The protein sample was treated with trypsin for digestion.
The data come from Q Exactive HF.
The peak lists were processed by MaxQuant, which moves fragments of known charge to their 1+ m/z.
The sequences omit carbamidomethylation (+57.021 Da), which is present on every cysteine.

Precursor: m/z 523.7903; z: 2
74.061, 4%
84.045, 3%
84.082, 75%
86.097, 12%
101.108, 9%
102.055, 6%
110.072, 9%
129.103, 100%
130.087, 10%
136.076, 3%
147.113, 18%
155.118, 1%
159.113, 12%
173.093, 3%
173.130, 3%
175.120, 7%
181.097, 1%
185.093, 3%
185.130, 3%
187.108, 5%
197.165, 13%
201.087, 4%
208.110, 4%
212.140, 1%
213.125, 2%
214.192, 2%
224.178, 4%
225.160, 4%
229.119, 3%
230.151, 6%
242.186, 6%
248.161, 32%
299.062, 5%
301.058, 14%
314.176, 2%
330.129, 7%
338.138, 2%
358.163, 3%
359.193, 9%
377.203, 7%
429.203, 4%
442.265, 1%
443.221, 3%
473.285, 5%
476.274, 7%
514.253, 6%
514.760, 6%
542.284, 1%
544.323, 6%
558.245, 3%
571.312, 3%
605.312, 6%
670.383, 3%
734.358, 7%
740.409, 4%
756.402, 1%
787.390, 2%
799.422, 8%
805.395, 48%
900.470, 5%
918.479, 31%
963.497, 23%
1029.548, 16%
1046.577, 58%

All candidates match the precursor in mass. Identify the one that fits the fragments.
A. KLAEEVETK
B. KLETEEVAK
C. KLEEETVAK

Option: A; peptide: KLAEEVETK. Per candidate, the matched b and y ions number 14 for A, 5 for B and 5 for C.

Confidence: high
Fragment ions: 147.113 -> y1 +K; 248.161 -> y2 +T; 377.203 -> y3 +E; 476.274 -> y4 +V; 605.312 -> y5 +E; 734.358 -> y6 +E; 805.395 -> y7 +A; 918.479 -> y8 +L; 242.186 -> b2 +KL; 442.265 -> b4 +AE; 571.312 -> b5 +E; 670.383 -> b6 +V; 799.422 -> b7 +E; 900.470 -> b8 +T; 129.103 -> y1-H2O; 130.087 -> y1-NH3; 230.151 -> y2-H2O; 359.193 -> y3-H2O; 787.390 -> y7-H2O; 224.178 -> b2-H2O; 225.160 -> b2-NH3; 213.125 -> b4-NH3^2; 101.108 -> a1; 214.192 -> a2; 1046.577 -> precursor; 330.129 -> internal-AEE; 358.163 -> internal-EEV; 74.061 -> Imm-T; 84.045 -> Imm-E-H2O; 84.082 -> Imm-K-NH3; 86.097 -> Imm-L/I; 102.055 -> Imm-E